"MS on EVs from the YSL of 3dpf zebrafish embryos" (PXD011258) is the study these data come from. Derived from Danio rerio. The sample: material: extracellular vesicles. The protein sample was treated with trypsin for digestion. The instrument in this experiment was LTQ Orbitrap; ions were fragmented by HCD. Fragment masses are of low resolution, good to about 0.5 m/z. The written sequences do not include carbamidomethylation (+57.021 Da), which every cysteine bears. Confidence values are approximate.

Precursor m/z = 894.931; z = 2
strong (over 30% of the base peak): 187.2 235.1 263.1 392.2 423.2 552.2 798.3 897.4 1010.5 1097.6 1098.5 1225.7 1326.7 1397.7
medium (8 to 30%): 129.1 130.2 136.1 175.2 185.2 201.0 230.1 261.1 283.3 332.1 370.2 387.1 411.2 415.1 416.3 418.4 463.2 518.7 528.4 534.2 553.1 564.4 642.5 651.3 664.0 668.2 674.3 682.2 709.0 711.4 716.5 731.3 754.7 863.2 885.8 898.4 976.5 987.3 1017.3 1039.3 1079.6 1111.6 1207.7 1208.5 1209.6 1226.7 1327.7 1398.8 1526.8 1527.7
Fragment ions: y3 = 423.2; y4 = 552.2; y5 = 651.3; y6 = 798.3; y7 = 897.4; y8 = 1010.5; y9 = 1097.6; y10 = 1225.7; y11 = 1326.7; y11^2 = 664.0; y12 = 1397.7; y13 = 1526.8; b2 = 263.1; b3 = 392.2; b4 = 463.2; y1-18 = 129.1; y4-18 = 534.2; y9-18 = 1079.6; y10-18 = 1207.7; y10-17 = 1208.5; b6-18 = 674.3; a2 = 235.1; prec-18^2 = 885.8; y4 isotope = 553.1; y7 isotope = 898.4; y9 isotope = 1098.5; y10-17 isotope = 1209.6; y10 isotope = 1226.7; y11 isotope = 1327.7; y12 isotope = 1398.8; y13 isotope = 1527.7
ID: MMEATQSLVFVEFEK (0.99)
Chemical formula: C80H125N17O25S2; Share of listed intensity explained: 68%; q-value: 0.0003; Protein's organism: Danio rerio; Measured neutral mass: 1787.847 Da